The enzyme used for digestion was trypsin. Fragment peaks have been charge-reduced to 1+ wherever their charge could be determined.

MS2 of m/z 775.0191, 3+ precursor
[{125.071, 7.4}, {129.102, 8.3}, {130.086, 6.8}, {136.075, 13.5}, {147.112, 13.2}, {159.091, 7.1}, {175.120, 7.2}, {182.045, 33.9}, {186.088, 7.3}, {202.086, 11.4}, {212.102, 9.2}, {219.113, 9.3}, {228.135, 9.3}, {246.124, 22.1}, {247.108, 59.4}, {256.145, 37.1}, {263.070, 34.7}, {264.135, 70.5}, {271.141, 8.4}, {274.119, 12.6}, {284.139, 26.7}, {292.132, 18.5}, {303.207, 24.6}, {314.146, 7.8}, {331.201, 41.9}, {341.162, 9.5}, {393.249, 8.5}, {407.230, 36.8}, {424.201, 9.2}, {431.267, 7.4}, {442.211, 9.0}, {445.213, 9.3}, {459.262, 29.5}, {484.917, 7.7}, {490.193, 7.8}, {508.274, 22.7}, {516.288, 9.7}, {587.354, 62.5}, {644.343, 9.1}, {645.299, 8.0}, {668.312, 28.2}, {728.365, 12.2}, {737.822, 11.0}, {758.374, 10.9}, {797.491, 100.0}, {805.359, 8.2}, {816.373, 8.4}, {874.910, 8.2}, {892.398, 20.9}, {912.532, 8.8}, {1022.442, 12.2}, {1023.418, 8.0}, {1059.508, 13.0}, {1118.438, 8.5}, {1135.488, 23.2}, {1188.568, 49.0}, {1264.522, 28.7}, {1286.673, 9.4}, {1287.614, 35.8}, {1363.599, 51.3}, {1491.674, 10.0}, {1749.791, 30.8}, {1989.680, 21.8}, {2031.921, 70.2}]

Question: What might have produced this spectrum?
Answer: QYPWGTVQVENESHC[Carbamidomethyl]DFVK
Certainty: 99%

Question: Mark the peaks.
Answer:
y1 +K: 147.112
y3 +FV: 393.249
y4 +D: 508.274
y5 +C[Carbamidomethyl]: 668.312
y6 +H: 805.359
y7 +S: 892.398
y9 +NE: 1135.488
y10 +E: 1264.522
y11 +V: 1363.599
y12 +Q: 1491.674
y15++ +GTV: 874.910
y17 +PW: 2031.921
b2 +QY: 292.132
b9: 1059.508
b10 +E: 1188.568
y1-H2O: 129.102
y1-NH3: 130.086
y9-NH3: 1118.438
y12-NH3++: 737.822
b2-H2O: 274.119
a2: 264.135
internal PWG: 341.162
internal PWGT: 442.211
Y immonium: 136.075
W immonium: 159.091

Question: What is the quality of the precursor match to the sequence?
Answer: The calculated m/z is 775.0198, so the error is -0.9 ppm.

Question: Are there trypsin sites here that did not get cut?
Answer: No.

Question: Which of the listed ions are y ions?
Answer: y1, y3, y4, y5, y6, y7, y9, y10, y11, y12, y15 and y17.